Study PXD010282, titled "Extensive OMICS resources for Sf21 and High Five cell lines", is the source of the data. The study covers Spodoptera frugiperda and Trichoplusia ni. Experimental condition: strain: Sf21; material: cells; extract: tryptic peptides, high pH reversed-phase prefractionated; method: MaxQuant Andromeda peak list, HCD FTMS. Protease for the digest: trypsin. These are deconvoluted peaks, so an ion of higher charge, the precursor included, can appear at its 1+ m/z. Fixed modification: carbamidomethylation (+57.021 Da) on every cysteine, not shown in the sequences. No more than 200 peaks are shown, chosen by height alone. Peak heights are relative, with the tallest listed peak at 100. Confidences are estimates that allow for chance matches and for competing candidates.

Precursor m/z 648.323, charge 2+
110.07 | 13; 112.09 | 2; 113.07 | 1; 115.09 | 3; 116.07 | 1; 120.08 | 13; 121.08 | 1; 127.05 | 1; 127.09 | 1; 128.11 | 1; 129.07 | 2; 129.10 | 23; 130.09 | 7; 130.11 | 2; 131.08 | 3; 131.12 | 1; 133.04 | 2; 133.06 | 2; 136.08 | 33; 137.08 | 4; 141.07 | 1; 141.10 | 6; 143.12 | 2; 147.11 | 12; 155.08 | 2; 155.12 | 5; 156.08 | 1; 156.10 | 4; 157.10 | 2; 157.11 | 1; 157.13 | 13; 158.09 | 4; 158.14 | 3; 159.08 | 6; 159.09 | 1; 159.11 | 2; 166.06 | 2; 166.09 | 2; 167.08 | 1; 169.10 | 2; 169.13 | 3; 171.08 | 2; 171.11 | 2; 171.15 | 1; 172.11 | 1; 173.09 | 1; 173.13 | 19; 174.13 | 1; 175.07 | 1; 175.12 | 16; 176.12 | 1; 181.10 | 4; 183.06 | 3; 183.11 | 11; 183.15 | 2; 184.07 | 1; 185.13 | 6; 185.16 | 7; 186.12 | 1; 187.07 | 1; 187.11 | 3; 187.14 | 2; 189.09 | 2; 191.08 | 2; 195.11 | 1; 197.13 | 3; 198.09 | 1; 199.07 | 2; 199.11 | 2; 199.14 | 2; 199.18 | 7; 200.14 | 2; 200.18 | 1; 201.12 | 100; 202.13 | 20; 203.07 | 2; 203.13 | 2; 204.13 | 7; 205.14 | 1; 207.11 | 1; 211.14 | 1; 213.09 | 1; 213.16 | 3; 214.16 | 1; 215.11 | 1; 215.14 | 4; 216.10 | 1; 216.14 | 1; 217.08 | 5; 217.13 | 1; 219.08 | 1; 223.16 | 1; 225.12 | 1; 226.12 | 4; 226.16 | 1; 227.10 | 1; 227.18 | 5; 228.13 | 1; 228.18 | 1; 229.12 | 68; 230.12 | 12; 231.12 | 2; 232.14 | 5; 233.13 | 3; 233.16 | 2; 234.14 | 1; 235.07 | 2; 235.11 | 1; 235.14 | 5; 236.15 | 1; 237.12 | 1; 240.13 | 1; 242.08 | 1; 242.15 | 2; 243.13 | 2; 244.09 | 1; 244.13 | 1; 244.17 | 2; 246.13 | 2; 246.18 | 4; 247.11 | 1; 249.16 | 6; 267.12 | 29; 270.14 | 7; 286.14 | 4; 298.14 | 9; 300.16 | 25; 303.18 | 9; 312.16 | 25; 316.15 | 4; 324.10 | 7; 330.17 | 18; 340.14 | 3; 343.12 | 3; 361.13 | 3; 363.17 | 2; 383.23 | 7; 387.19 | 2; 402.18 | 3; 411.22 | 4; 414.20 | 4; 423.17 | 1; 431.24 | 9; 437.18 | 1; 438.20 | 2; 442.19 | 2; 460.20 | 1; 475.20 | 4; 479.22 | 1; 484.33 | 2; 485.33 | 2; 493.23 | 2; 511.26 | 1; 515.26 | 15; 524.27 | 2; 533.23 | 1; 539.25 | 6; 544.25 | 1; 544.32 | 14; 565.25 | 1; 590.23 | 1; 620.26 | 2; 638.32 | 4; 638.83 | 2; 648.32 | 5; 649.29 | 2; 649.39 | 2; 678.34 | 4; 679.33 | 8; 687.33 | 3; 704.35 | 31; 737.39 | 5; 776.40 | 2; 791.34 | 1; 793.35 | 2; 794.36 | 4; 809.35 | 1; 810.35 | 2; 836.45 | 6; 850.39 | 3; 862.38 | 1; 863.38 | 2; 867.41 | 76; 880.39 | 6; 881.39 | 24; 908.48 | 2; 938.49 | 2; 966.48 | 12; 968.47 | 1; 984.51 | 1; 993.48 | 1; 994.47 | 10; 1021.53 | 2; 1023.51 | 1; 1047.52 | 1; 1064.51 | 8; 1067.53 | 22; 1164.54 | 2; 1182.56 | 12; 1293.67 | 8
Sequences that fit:
* IDTVYCLQAGR (0.99)
Mods: only the fixed ones
Formula: C55H90N16O18S
Calculated monoisotopic mass: 1294.6340 Da
Backbone bonds with an ion: 10 of 10
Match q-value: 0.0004
Interpreted peaks:
112.09: immonium R-17
129.07: int. AG
133.04: immonium C(cam)
136.08: immonium Y
137.08: immonium Y isotope
157.11: y1-18
158.09: y1-17
175.12: y1
176.12: y1 isotope
189.09: int. DT-28
199.07: int. DT-18
201.12: a2
202.13: a2 isotope
203.13: a2 2nd isotope
214.16: int. LQ-28
215.11: y2-17
217.08: int. DT
229.12: b2
230.12: b2 isotope
231.12: b2 2nd isotope
232.14: y2
242.15: int. LQ
298.14: int. DTV-18
303.18: y3
312.16: b3-18
316.15: int. DTV
324.10: int. YC
330.17: b3
402.18: int. CLQ
411.22: b4-18
423.17: int. VYC
431.24: y4
479.22: int. DTVY
544.32: y5
565.25: int. YCLQ
687.33: y6-17
704.35: y6
850.39: y7-17
867.41: y7
966.48: y8
993.48: b8
1064.51: b9
1067.53: y9
1164.54: y10-18
1182.56: y10